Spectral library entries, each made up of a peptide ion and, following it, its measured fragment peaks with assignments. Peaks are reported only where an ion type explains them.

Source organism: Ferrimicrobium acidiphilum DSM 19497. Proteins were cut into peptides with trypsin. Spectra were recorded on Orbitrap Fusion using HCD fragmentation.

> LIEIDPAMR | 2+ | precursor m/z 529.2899
175.1189	5	y1
199.1805	90	a2
215.1391	7	IE-CO internal
225.1235	3	IE-H2O internal
227.1756	33	b2
237.6284	6	y4++
243.1342	8	IE internal
289.1334	1	y2-NH3
295.1421	2	y5++
306.1597	2	y2
340.1508	3	EID-H2O internal
356.2184	12	b3
358.1608	1	EID internal
377.1970	2	y3
457.2240	4	y4-NH3
474.2498	100	y4
572.2519	1	y5-NH3
589.2770	18	y5
702.3605	26	y6
813.3930	7	y7-H2O
831.4031	99	y7
944.4874	8	y8
Posterior probability: 99%

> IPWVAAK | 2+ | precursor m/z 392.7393
86.0961	32	L/I immonium
129.1019	5	y1-H2O
130.0858	4	y1-NH3
147.1124	6	y1
159.0913	1	W immonium
183.1488	6	a2
211.1439	3	b2
218.1493	4	y2
256.1447	7	PW-CO internal
258.1594	1	WV-CO internal
284.1389	15	PW internal
286.1547	2	WV internal
289.1868	11	y3
336.1974	100	y6++
357.1935	3	WVA internal
383.2079	9	PWV internal
388.2556	20	y4
454.2451	9	PWVA internal
525.2819	7	PWVAA internal
574.3351	33	y5
671.3876	43	y6
Posterior probability: 99%